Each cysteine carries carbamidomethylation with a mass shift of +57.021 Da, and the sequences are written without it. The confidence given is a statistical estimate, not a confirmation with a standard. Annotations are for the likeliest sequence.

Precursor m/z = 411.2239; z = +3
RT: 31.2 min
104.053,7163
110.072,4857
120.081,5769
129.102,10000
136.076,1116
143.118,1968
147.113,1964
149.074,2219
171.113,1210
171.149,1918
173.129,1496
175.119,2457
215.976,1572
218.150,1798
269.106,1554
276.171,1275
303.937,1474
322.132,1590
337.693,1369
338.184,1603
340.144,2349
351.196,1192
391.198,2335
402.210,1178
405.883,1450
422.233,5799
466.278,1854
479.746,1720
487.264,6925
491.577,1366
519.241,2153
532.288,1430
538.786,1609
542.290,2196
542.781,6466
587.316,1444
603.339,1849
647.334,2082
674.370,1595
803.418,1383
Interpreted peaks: 129.102 [y1-18] | 147.113 [y1] | 422.233 [y8^2] | 603.339 [b6] | 674.370 [b7]
Likeliest peptide: TSTVTLAPGQEK
Probability correct: 0.40
Neutral mass: 1230.650 Da

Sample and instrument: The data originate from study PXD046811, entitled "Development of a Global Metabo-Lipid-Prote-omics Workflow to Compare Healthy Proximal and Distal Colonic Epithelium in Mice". This sample is of Mus musculus origin. Conditions of this sample: genotype: wild type; health: healthy. Enzymatic digestion was performed using trypsin. The mass spectrometer used was Q Exactive HF-X, with HCD as the fragmentation method.